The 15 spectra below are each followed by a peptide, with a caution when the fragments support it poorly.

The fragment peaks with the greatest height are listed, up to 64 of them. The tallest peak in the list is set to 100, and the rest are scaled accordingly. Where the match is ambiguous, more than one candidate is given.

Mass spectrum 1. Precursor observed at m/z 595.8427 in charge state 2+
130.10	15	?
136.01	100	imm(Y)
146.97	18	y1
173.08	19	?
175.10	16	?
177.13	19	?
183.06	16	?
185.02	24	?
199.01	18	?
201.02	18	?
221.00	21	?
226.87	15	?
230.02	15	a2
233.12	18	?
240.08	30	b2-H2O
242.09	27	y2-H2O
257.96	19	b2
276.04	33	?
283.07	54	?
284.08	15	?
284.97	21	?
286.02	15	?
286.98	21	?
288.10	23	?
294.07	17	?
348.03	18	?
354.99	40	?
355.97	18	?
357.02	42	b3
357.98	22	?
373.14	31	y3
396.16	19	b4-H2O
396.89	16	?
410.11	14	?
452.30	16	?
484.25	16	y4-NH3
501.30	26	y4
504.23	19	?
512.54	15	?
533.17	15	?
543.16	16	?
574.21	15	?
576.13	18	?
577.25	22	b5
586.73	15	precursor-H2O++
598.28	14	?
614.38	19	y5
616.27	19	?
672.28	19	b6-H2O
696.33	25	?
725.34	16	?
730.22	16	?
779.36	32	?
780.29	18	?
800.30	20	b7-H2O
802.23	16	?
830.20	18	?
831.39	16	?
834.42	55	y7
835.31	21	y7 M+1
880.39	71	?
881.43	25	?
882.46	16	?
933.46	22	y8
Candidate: QEVGYIQLLK
Match probability: 0.99
Calculated monoisotopic mass: 1189.6707 Da; Precursor mass error: +0.1 ppm; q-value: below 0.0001; From protein: Uncharacterized protein (Tery_2469, Q111Z5); Order taken from the database: Q1-E2, G4-Y5

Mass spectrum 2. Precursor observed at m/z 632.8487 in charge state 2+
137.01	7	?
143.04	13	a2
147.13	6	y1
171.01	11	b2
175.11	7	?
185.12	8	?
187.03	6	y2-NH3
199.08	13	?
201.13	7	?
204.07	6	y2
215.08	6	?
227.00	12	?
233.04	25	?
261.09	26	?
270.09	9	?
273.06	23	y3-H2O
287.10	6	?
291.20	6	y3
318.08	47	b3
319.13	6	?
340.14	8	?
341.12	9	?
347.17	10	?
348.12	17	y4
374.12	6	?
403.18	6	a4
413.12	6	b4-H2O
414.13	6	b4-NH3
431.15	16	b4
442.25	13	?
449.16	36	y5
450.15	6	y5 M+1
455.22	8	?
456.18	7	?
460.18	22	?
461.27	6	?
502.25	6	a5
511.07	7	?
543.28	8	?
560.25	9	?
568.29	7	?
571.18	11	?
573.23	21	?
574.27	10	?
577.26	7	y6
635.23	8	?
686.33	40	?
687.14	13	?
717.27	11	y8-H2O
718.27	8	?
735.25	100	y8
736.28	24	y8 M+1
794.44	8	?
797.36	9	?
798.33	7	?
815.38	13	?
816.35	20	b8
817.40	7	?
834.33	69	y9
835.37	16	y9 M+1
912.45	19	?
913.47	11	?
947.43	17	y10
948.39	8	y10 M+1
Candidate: GLFLVTGQTGSGK
Match probability: 0.99
Calculated monoisotopic mass: 1263.6823 Da; Precursor mass error: +0.4 ppm; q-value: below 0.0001; From protein: Twitching motility protein (Tery_1747, Q114R7); Order taken from the database: G1-L2, T6-G7

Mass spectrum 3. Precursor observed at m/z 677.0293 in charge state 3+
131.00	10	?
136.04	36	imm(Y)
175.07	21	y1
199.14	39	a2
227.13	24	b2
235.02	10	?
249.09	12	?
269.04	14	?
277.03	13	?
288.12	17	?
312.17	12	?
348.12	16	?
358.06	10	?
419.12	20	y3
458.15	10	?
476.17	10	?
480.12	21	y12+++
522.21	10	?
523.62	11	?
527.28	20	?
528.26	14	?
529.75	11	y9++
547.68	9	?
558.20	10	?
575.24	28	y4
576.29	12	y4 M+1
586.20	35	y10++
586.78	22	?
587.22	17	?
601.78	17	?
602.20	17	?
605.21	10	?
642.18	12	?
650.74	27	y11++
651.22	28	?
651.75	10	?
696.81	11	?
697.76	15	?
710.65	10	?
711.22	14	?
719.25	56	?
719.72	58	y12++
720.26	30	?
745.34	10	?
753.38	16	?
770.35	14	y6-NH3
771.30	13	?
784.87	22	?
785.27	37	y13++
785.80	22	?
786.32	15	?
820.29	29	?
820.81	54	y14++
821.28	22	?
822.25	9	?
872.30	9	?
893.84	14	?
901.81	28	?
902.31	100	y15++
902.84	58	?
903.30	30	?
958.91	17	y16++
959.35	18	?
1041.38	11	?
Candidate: ILYAMHELGLTPDRPFR
Match probability: 0.50
Also possible: IIYAMHELGLTPDRPFR 0.50
Mass alone cannot separate the I and L versions.

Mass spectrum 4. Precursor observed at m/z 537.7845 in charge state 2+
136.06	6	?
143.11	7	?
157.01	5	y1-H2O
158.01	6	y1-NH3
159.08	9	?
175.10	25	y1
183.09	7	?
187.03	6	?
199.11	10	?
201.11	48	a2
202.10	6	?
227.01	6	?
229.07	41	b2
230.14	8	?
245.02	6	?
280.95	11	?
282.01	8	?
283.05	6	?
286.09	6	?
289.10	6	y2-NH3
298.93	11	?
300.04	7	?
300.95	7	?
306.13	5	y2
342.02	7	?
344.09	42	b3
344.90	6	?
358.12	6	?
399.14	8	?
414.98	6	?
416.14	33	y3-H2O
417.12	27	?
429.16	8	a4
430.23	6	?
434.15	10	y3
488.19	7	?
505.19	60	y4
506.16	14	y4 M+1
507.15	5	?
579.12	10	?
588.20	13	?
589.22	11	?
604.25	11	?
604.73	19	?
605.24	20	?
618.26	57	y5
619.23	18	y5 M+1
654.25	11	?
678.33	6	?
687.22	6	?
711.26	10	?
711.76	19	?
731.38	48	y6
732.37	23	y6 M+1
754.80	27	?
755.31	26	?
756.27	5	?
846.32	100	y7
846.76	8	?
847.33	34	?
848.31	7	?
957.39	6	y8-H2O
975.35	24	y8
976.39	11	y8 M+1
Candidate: VEDLLAQMR
Match probability: 0.99
Calculated monoisotopic mass: 1073.5539 Da; Precursor mass error: +0.5 ppm; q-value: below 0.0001; From protein: Tryptophan synthase alpha chain (trpA, Q10W95); Order taken from the database: none

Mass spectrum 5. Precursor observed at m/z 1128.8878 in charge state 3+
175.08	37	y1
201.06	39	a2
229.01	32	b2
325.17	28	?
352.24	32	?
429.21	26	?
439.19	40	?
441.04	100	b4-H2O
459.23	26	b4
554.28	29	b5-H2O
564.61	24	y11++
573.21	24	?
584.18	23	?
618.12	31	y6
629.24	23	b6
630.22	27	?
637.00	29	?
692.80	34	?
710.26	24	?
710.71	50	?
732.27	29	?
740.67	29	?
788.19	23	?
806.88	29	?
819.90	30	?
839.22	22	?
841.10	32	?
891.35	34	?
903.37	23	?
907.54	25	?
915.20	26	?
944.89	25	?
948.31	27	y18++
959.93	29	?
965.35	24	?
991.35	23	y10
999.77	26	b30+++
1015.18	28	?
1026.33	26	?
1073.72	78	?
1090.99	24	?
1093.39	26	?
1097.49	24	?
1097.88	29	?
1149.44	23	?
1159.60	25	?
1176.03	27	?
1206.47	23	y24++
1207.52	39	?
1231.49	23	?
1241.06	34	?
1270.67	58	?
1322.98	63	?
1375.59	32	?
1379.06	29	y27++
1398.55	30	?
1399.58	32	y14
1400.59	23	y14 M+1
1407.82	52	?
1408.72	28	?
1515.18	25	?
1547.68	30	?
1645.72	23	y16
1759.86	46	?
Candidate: DLETIGLAC(+57.02)SAAETGHLVFGTLHTNSAAGTVDR
Match probability: 0.90
Calculated monoisotopic mass: 3383.6416 Da; Precursor mass error: -0.0 ppm; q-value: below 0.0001; From protein: Twitching motility protein (Tery_1747, Q114R7); Order taken from the database: D1-L2, E3-T4, I5-G6, L7-C9, S10-G15, H16-L17, V18-F19, G20-L22, T24-A27, A28-T30, V31-D32

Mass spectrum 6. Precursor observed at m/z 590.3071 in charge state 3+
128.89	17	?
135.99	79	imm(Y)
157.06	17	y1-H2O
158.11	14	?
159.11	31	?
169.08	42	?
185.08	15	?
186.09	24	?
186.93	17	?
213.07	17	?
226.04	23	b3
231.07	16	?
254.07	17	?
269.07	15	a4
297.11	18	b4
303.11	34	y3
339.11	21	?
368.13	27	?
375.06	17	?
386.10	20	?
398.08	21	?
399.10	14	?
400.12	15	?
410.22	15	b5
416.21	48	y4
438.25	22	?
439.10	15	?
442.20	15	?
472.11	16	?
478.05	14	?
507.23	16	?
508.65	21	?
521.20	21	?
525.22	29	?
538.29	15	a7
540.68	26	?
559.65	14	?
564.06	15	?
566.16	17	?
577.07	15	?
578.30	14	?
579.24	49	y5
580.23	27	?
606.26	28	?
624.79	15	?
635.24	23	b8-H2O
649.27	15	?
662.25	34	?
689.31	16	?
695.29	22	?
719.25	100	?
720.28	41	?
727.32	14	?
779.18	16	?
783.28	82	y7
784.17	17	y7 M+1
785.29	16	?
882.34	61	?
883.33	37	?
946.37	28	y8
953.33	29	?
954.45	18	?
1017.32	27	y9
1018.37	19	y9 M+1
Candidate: GAPAIGVSVAYGM(+15.99)YLGAR
Match probability: 0.99
Calculated monoisotopic mass: 1767.8978 Da; Precursor mass error: +0.9 ppm; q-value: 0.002; From protein: Methylthioribose-1-phosphate isomerase (mtnA, Q113K5); Order taken from the database: G1-P3, G6-V9, G12-M13, G16-R18

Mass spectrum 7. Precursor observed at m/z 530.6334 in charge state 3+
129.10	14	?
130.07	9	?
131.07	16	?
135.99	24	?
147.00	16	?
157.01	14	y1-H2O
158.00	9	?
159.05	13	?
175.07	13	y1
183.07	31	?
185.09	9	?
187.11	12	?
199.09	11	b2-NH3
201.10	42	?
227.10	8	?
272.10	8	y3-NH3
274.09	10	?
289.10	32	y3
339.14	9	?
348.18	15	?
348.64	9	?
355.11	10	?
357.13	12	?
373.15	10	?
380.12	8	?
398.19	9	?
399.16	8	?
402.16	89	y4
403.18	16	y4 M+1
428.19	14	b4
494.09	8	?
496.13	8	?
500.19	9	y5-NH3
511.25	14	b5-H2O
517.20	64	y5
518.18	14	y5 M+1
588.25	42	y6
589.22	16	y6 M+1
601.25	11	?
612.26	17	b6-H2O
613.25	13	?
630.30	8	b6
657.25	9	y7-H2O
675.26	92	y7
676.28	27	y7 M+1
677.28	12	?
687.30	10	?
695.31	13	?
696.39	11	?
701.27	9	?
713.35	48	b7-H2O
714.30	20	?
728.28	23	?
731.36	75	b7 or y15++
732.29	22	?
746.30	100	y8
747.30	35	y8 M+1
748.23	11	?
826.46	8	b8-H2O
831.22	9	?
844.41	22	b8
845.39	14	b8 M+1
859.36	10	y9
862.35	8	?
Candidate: KSVLTTTIASADLGGR
Match probability: 0.99
Calculated monoisotopic mass: 1588.8784 Da; Precursor mass error: -0.0 ppm; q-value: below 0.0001; From protein: Phycobilisome protein (Tery_0983, Q117G1); Order taken from the database: K1-L4

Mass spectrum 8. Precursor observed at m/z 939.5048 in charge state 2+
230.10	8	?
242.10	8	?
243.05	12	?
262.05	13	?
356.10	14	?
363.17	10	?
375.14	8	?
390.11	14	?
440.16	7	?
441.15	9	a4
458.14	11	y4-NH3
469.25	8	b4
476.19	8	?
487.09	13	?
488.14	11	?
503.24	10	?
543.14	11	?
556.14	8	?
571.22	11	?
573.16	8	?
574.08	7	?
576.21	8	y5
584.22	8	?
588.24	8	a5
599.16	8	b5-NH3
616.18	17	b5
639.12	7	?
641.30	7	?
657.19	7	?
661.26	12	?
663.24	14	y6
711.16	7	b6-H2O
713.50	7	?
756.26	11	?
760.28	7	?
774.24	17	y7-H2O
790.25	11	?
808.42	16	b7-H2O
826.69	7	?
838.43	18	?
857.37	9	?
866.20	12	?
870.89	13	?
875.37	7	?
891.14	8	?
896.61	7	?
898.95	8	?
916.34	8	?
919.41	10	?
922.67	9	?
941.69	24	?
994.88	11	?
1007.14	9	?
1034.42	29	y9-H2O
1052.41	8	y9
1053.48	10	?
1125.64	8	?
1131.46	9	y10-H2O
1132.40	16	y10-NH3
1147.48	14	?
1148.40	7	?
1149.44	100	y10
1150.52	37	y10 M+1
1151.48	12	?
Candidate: ILQNFIPPYESTVTQK
Match probability: 0.90
Calculated monoisotopic mass: 1876.9935 Da; Precursor mass error: +0.8 ppm; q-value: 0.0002; From protein: Glutamyl-tRNA(Gln) amidotransferase subunit A (gatA, Q113L8); Order taken from the database: I1-N4, P8-E10, T12-K16

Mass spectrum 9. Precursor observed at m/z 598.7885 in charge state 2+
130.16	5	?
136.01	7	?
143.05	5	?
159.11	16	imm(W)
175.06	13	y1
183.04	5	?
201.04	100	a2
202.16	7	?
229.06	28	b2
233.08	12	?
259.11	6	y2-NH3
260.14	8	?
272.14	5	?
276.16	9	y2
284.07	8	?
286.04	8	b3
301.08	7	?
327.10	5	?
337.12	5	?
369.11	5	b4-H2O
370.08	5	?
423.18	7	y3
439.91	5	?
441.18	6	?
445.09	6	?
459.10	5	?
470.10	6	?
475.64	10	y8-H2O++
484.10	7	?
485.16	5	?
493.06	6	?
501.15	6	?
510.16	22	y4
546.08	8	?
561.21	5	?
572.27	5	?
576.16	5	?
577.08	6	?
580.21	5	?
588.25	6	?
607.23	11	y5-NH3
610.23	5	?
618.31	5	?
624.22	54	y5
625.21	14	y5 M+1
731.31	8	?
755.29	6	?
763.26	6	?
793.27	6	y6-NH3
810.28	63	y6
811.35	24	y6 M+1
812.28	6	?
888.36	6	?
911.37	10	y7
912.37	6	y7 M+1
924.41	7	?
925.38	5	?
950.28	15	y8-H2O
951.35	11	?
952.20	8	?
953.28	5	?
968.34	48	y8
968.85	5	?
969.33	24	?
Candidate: DLGTWNSFTR
Match probability: 0.99
Calculated monoisotopic mass: 1195.5622 Da; Precursor mass error: +0.2 ppm; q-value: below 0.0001; From protein: Pentapeptide repeat (Tery_4112, Q10XA4); Order taken from the database: D1-L2

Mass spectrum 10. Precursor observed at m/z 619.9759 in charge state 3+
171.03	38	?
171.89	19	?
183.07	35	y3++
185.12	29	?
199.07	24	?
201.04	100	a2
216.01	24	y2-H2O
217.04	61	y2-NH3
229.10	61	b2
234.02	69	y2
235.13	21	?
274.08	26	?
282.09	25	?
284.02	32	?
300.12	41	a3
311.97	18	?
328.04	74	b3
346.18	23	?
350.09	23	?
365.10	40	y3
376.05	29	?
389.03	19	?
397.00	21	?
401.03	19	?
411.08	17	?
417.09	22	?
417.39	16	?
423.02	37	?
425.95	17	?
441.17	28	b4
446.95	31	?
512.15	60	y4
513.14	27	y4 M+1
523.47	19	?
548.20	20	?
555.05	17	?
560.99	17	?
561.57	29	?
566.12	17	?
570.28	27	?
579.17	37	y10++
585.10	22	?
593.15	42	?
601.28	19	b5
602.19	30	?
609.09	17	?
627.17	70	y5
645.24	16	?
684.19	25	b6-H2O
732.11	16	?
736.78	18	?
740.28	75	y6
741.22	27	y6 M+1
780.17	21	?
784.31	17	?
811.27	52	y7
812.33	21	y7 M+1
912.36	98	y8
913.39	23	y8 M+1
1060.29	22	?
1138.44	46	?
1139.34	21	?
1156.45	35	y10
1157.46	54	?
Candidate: EVVLC(+57.02)TPFTALDFMSK
Match probability: 0.99
Calculated monoisotopic mass: 1856.9052 Da; Precursor mass error: +0.3 ppm; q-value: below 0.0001; From protein: Triosephosphate isomerase (tpiA, Q115Y7); Order taken from the database: E1-V2, P7-F8, S15-K16

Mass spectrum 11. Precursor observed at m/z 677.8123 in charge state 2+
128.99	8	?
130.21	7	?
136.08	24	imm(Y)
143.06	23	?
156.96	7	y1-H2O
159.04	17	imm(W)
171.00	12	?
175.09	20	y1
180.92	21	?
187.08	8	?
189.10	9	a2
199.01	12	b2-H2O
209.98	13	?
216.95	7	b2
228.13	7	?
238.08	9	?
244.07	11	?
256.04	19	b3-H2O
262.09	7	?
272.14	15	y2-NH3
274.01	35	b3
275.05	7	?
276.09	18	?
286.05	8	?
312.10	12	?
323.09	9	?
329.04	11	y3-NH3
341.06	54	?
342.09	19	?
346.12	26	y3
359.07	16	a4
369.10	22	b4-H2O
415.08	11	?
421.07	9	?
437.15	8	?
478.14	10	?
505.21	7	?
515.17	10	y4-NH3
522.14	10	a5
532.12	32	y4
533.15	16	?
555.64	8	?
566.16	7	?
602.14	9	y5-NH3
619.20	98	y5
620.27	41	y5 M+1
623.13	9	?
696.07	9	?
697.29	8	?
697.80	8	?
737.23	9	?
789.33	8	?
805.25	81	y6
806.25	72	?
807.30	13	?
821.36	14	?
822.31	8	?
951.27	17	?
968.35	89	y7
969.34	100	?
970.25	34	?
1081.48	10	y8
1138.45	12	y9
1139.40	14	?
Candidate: ESGIYWSWGNR
Match probability: 0.99
Calculated monoisotopic mass: 1353.6102 Da; Precursor mass error: -0.1 ppm; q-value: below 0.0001; From protein: Protochlorophyllide reductase (Tery_0109, Q11A66); Order taken from the database: E1-S2, G9-N10

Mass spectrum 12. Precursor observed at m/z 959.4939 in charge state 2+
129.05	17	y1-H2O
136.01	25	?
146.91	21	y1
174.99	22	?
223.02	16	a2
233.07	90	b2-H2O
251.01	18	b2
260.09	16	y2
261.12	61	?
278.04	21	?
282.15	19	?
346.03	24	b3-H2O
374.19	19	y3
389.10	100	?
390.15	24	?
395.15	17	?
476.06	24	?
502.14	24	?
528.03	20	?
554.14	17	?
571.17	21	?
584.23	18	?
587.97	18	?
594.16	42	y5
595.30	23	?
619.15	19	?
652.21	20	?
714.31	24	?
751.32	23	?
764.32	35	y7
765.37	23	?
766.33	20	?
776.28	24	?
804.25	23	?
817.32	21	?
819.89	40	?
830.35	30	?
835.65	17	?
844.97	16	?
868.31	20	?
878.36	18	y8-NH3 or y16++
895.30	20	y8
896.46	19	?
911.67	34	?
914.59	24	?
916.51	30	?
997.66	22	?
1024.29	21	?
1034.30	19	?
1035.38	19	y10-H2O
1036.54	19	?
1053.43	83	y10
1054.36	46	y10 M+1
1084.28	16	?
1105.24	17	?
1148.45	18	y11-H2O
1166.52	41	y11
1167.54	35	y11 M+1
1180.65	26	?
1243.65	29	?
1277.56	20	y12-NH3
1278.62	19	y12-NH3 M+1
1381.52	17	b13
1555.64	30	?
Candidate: YSIPYQLGTMGIGYNIK
Match probability: 0.99
Calculated monoisotopic mass: 1916.9706 Da; Precursor mass error: +1.4 ppm; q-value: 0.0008; From protein: Extracellular solute-binding protein, family 1 (Tery_2816, Q110T2); Order taken from the database: Y1-S2, I3-Q6, G8-T9, G11-I12

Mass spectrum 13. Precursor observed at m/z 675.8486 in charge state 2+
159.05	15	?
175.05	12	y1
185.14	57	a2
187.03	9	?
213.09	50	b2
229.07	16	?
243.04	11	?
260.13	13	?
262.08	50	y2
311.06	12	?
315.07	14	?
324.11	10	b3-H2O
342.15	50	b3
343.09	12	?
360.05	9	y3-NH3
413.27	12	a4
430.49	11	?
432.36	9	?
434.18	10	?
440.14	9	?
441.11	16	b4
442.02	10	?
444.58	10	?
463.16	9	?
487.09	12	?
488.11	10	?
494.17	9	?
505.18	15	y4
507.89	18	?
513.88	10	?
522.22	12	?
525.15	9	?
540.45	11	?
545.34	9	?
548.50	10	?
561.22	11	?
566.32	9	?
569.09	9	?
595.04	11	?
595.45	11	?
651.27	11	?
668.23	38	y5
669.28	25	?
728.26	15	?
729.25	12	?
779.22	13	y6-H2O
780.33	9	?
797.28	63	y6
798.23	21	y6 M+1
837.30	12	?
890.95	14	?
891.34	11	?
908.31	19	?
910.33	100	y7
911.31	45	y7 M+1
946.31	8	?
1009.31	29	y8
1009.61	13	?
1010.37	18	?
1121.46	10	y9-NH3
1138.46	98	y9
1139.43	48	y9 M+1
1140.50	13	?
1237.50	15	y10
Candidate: IVEVIEYQDSR
Match probability: 0.99
Calculated monoisotopic mass: 1349.6827 Da; Precursor mass error: -0.0 ppm; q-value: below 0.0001; From protein: Uncharacterized protein (Tery_0830, Q117T0); Order taken from the database: Q8-D9

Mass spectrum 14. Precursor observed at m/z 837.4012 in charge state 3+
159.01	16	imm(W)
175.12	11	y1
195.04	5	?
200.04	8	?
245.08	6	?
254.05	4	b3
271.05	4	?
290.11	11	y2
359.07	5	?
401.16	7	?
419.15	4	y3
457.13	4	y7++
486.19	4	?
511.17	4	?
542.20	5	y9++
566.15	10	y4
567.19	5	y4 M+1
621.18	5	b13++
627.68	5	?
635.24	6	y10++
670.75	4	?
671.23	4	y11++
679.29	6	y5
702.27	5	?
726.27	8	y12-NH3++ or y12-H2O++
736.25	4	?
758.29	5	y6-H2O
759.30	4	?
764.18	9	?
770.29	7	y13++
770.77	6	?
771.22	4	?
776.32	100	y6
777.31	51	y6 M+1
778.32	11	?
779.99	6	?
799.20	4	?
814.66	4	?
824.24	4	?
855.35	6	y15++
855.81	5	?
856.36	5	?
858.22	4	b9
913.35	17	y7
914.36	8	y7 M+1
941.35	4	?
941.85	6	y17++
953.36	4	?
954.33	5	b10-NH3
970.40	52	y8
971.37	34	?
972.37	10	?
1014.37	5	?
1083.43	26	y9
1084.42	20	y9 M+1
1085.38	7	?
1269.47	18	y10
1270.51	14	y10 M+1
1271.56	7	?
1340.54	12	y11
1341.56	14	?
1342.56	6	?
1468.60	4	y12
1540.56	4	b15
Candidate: VGPM(+15.99)NNGDGLAQAWLGHPIFEDR
Match probability: 0.99
Calculated monoisotopic mass: 2509.1808 Da; Precursor mass error: +0.4 ppm; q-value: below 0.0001; From protein: Photosystem II CP47 reaction center protein (psbB, Q10VU0); Order taken from the database: V1-P3, M4-N6, G7-D8

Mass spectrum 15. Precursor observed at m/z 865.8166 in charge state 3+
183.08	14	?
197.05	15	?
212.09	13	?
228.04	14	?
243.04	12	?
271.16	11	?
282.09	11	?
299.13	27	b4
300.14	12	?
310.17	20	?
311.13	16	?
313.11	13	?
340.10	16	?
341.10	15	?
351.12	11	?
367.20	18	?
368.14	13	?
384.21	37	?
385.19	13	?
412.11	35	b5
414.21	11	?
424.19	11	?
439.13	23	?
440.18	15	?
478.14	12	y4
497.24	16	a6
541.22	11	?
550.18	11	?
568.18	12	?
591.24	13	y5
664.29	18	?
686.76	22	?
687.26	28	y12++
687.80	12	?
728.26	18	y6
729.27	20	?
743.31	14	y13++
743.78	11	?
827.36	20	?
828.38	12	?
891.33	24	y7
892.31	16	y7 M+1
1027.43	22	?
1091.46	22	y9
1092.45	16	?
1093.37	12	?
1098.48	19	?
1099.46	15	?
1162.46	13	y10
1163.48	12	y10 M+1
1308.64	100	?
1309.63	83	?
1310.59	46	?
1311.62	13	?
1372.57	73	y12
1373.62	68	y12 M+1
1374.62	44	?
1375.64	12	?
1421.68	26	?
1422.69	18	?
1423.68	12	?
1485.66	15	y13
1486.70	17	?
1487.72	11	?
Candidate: AGLGLLEGAQTVLPLASIYHLGM(+15.99)VR
Match probability: 0.90
Calculated monoisotopic mass: 2594.4254 Da; Precursor mass error: +1.0 ppm; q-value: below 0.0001; From protein: Uracil phosphoribosyltransferase (Tery_2191, Q113A3); Order taken from the database: A1-G4, L6-V12, P14-L15, S17-I18, G22-R25

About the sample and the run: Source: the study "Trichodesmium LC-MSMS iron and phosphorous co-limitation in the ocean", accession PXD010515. Sample species: Trichodesmium erythraeum IMS101. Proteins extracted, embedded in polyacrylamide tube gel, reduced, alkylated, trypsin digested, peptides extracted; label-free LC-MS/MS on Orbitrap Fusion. The sample: strain: IMS101. The protease used was trypsin. Which instrument? Orbitrap Fusion. Fragment masses are of low resolution, good to about 0.5 m/z.